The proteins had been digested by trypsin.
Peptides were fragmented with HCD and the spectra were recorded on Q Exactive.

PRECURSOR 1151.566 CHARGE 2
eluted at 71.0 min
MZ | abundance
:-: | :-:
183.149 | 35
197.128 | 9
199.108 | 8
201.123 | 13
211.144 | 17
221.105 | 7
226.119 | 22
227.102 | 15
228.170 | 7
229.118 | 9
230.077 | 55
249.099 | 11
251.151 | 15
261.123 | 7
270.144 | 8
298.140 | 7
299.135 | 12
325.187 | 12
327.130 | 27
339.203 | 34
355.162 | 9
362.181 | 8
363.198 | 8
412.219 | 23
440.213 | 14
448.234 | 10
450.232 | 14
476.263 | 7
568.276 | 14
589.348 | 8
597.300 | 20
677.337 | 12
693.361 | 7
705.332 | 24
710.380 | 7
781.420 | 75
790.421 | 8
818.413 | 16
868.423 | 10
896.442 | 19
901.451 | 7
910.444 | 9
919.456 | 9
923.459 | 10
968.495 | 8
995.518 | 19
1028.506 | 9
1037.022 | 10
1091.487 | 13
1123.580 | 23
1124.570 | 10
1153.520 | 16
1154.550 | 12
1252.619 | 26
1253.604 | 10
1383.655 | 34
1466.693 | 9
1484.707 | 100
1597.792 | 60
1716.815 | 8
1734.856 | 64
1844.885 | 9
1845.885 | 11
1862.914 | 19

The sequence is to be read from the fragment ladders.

The neutral mass of the precursor (m/z 1151.566, 2+) is 2301.117 Da.

y series, read from the C-terminus, beginning at water plus a proton (19.018):
y? 363.198: +344.180 = a gap, not read here
y? 450.232: +87.034 = S
y? 597.300: +147.068 = F
y? 710.380: +113.080 = L/I
y? 781.420: +71.040 = A
y? 896.442: +115.022 = D
y? 995.518: +99.076 = V
y? 1123.580: +128.062 = Q
y? 1252.619: +129.039 = E
y? 1383.655: +131.036 = M
y? 1484.707: +101.052 = T
y? 1597.792: +113.085 = L/I
y? 1734.856: +137.064 = H
y? 1862.914: +128.058 = Q
Beyond the last y ion, up to the whole peptide (MH+): 439.21 = a gap, not read here

Reading the b ions from the N-terminus, with a proton (1.007) as the start:
b2 230.077: +229.070 = a gap, perhaps D + N
b3 327.130: +97.053 = P
b4 440.213: +113.083 = L/I
b5 568.276: +128.063 = Q
b6 705.332: +137.056 = H
b7 818.413: +113.081 = L/I
b8 919.456: +101.043 = T

Sequence with mass gaps: (229.070 Da)PLQHLTMEQVDALFS(344.180 Da). I and L are not distinguished.

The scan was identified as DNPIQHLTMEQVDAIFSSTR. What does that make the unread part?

229.070 = DN (calculated 229.070)
344.180 = STR (calculated 344.181)
Total: 2301.106 Da calculated, 2301.117 Da from the precursor.

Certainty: confident, 99%
Fragment ions:
183.149,internal PI-CO
211.144,internal PI
230.077,b2
251.151,internal HL
299.135,a3
325.187,internal NPI
327.130,b3
339.203,internal PIQ
363.198,y3
412.219,a4
440.213,b4
450.232,y4
476.263,internal PIQH
568.276,b5
589.348,internal PIQHL
597.300,y5
677.337,a6
693.361,y6-NH3
705.332,b6
710.380,y6
781.420,y7
790.421,a7
818.413,b7
896.442,y8
901.451,b8-H2O
919.456,b8
923.459,y16-NH3 2+
995.518,y9
1028.506,y18-NH3 2+
1037.022,y18 2+
1123.580,y10
1252.619,y11
1383.655,y12
1466.693,y13-H2O
1484.707,y13
1597.792,y14
1716.815,y15-H2O
1734.856,y15
1844.885,y16-H2O
1845.885,y16-NH3
1862.914,y16